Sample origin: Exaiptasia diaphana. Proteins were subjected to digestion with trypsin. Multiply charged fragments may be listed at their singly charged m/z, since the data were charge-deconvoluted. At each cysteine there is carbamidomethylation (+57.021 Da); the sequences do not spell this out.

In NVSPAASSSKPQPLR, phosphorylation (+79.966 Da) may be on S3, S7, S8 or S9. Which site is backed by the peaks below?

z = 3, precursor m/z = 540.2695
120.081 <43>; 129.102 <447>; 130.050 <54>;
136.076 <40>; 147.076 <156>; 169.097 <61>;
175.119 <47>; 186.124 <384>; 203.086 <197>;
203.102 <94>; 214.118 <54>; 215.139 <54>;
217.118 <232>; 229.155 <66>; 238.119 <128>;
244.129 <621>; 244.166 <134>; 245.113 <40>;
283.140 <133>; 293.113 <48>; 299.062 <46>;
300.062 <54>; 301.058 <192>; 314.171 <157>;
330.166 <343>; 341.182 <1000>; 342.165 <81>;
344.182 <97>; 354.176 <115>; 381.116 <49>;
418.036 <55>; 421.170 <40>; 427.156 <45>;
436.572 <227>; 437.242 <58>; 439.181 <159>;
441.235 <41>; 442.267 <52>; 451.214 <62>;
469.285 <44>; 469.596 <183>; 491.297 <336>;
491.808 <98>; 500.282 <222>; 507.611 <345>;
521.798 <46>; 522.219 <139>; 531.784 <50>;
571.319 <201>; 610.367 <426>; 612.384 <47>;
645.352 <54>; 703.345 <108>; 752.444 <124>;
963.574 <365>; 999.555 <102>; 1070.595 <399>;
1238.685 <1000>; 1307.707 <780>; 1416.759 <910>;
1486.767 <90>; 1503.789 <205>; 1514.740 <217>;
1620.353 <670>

The site of modification is S3; the peptide is NVS[+79.9663]PAASSSKPQPLR. Ion(s) y9^2+ at 500.282, y10 at 1070.595 and y12 at 1238.685: match for S3, no match for S7. On the basis of y9^2+ at 500.282, y10 at 1070.595 and y12 at 1238.685, the site that fits is S3, not S8. A fit to y9^2+ at 500.282, y10 at 1070.595 and y12 at 1238.685 is obtained with S3 and not with S9.

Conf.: 99%
Ion assignments: y1 175.119; y5 610.367; y9 999.555; y9^2+ 500.282; y10 1070.595; y11^2+ 571.319; y12 1238.685; y13^2+ 703.345; b2 214.118; b3 381.116; y13-H3PO4 1307.707; b3-H3PO4 283.140; a2 186.124; prec-H3PO4^3+ 507.611